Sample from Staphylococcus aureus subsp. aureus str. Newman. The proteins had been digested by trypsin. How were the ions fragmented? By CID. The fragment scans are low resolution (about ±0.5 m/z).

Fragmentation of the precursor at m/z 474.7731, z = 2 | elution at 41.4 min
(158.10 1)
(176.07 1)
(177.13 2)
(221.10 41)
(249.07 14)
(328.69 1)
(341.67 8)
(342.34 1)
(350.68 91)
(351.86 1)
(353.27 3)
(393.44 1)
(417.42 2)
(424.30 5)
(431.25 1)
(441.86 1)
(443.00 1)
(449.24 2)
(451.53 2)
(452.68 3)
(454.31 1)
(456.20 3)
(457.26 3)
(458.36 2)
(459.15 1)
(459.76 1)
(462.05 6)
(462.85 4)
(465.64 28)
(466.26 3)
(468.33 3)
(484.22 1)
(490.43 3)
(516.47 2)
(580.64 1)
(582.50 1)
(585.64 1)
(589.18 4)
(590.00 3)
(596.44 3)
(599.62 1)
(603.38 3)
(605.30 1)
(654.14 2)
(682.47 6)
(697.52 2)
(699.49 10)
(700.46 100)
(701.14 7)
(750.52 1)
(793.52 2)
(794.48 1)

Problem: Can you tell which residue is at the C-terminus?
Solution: Lysine, i.e. K.

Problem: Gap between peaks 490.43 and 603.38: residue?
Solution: With a residue mass of 113.08, leucine or isoleucine (L/I) matches the gap of 112.95.

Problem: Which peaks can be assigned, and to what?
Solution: 221.10 a2+; 249.07 b2+; 350.68 y6++; 353.27 y3+; 424.30 y7++; 465.64 prec-H2O++; 490.43 y4+; 596.44 b5+; 603.38 y5+; 682.47 y6-H2O+; 700.46 y6+

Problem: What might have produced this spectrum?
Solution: TFPLHTPK[Label:13C(6)15N(2)]
P(correct): 0.99

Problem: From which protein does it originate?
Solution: Large ribosomal subunit protein bL19 (rplS, A6QGE1), residues 75 to 82.

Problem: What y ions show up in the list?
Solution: y3, y4, y5, y6 and y7.

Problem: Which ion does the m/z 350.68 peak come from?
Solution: Identity of m/z 350.68: y6++ - the last 6 residues (PLHTPK), charge 2+.

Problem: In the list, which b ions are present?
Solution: b2 and b5.